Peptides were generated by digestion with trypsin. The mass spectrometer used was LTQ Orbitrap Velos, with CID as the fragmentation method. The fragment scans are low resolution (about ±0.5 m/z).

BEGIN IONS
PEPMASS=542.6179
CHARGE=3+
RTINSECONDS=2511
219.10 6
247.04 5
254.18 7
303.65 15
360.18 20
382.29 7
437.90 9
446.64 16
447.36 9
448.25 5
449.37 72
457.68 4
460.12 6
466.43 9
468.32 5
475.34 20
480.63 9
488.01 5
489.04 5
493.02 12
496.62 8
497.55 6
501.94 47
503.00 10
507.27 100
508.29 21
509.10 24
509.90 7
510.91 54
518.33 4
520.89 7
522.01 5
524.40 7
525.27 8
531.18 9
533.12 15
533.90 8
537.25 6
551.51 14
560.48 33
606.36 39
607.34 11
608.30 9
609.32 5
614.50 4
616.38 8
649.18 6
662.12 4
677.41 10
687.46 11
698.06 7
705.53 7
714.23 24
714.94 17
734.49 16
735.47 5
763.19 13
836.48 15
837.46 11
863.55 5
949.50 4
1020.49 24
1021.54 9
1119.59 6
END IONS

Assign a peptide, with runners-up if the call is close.
TPSLHINEGAVFQGR
Estimated confidence: high, 99%

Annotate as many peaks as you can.
507.27 y4 | 510.91 b10++ | 501.94 b10-H2O++ | 606.36 y5 | 560.48 b11++ | 714.23 y13++ | 1020.49 b10 | 509.10 y14+++ | 360.18 y3 | 475.34 b9++ | 734.49 y7 | 446.64 b8++ | 303.65 y5++ | 551.51 b11-H2O++ | 763.19 y14++ | 607.34 y5 isotope | 677.41 y6 | 466.43 b9-H2O++ | 437.90 b8-H2O++ | 1021.54 b10 isotope | 254.18 y4++ | 698.06 b13++ | 1119.59 b11 | 735.47 y7 isotope | 863.55 y8 | 518.33 b5-H2O | 614.50 y11++ | 949.50 b9